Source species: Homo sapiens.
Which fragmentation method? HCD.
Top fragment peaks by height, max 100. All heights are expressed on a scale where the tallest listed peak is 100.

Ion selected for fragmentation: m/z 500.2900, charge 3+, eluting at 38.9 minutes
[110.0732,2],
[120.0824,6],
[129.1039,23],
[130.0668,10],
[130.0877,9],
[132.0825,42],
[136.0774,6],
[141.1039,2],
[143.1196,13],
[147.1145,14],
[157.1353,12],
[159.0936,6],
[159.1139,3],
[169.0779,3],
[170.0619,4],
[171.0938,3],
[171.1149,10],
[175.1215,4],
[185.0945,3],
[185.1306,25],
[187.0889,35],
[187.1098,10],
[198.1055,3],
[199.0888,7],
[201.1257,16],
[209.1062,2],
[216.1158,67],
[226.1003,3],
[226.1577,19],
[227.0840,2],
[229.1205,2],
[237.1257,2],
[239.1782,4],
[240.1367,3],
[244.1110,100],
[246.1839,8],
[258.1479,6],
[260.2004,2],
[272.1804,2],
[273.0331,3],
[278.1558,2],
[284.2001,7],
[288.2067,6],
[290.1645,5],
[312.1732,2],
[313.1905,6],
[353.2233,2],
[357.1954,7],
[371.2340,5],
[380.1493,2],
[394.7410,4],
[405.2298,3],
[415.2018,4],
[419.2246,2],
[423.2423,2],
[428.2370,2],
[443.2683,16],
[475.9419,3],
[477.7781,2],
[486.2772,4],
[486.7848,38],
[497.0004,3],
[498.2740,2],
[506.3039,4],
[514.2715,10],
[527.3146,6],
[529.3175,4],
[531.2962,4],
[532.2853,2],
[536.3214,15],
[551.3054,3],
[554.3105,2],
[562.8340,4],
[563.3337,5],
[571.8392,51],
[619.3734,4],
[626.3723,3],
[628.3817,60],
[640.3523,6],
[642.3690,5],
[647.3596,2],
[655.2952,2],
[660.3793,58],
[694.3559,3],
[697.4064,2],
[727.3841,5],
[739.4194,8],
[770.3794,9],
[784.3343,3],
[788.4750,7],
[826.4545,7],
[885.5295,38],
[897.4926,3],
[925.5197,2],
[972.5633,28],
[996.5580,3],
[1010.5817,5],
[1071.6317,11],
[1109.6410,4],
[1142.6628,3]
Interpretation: GWIAVSPKPGPYVK
Match probability: 98%
Molecular formula: C73H111N17O17 | Share of listed intensity explained: 73% | Backbone bonds with an ion: 10 of 13 | Source protein: Adenylyl cyclase-associated protein 2 (CAP2, P40123) | Taxon: Homo sapiens | Order not shown by the fragments: G1-W2, P9-G10, P11-Y12
Assignments:
147.1145 y1
246.1839 y2
506.3039 y4
660.3793 y6
788.4750 y7
394.7410 y7^2+
885.5295 y8
443.2683 y8^2+
972.5633 y9
486.7848 y9^2+
1071.6317 y10
536.3214 y10^2+
1142.6628 y11
571.8392 y11^2+
628.3817 y12^2+
244.1110 b2
357.1954 b3
428.2370 b4
129.1039 y1-18
130.0877 y1-17
477.7781 y9-18^2+
527.3146 y10-18^2+
562.8340 y11-18^2+
619.3734 y12-18^2+
226.1003 b2-18
216.1158 a2
143.1196 int. AV-28
157.1353 int. IA-28
159.1139 int. VS-28
171.1149 int. AV
185.0945 int. SP
185.1306 int. IA
187.1098 int. VS
226.1577 int. PK
240.1367 int. AVS-18
258.1479 int. AVS
284.2001 int. IAV
313.1905 int. SPK
371.2340 int. IAVS
415.2018 int. PGPY
514.2715 int. PGPYV
640.3523 int. PKPGPY
136.0774 immonium Y
159.0936 immonium W
563.3337 y11-18^2+ isotope